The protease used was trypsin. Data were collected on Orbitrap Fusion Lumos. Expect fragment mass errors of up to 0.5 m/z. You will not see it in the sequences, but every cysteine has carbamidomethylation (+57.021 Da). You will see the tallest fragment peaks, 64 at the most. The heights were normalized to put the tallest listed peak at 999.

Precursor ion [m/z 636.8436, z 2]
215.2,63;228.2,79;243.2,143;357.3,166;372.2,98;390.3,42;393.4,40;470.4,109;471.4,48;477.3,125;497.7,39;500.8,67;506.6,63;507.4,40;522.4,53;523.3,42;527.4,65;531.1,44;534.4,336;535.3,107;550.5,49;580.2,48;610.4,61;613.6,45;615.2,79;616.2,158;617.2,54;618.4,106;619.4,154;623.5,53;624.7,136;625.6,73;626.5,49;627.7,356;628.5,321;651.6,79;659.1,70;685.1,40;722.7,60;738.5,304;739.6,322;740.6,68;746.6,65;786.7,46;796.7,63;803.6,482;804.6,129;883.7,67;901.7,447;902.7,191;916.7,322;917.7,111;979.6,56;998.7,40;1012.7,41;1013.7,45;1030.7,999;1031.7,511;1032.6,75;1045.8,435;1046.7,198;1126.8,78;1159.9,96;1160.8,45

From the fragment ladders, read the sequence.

The precursor sits at m/z 636.8436 with charge 2+, so the neutral mass is 1271.673 Da.

y ions in order from the C-terminus, measured from water plus a proton (19.018):
y(n) 390.3: +371.3 = a stretch that the mass alone does not identify
y(n) 477.3: +87.0 = S
y(n) 534.4: +57.1 = G
y(n) 746.6: +212.2 = a gap, perhaps D + P, or L/I + V
y(n) 803.6: +57.0 = G
y(n) 916.7: +113.1 = L/I
y(n) 1045.8: +129.1 = E
MH+ minus the last y ion: 226.9 = a gap, perhaps A + R, or K/Q + V, or L/I + N

b ions in order from the N-terminus, measured from a proton (1.007):
b2 228.2: +227.2 = a gap, perhaps A + R, or K/Q + V, or L/I + N
b3 357.3: +129.1 = E
b4 470.4: +113.1 = L/I
b5 527.4: +57.0 = G
b7 739.6: +212.2 = a gap, perhaps D + P, or L/I + V
b8 796.7: +57.1 = G
b9 883.7: +87.0 = S
b10 998.7: +115.0 = D
b11 1126.8: +128.1 = K/Q
Subtracting water and the last b ion from MH+: 127.9 = K/Q

What the steps support is [227.2 Da]ELG[212.2 Da]GSD(K/Q)(K/Q); they leave the rest open. L is written for L/I.

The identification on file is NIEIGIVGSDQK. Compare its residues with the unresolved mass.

227.2 = NI (calculated 227.127)
212.2 = IV (calculated 212.152)
Whole peptide: calculated 1271.672 Da, measured 1271.673.

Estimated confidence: 99%
Peak assignments: {"228.2": "b2", "357.3": "b3", "390.3": "y3", "470.4": "b4", "477.3": "y4", "527.4": "b5", "534.4": "y5", "535.3": "y5 iso1", "623.5": "b6-NH3", "627.7": "p-H2O 2+", "722.7": "b7-NH3", "739.6": "b7", "740.6": "b7 iso1", "746.6": "y7", "796.7": "b8", "803.6": "y8", "804.6": "y8 iso1", "883.7": "b9", "916.7": "y9", "917.7": "y9 iso1", "998.7": "b10", "1045.8": "y10", "1046.7": "y10 iso1", "1126.8": "b11"}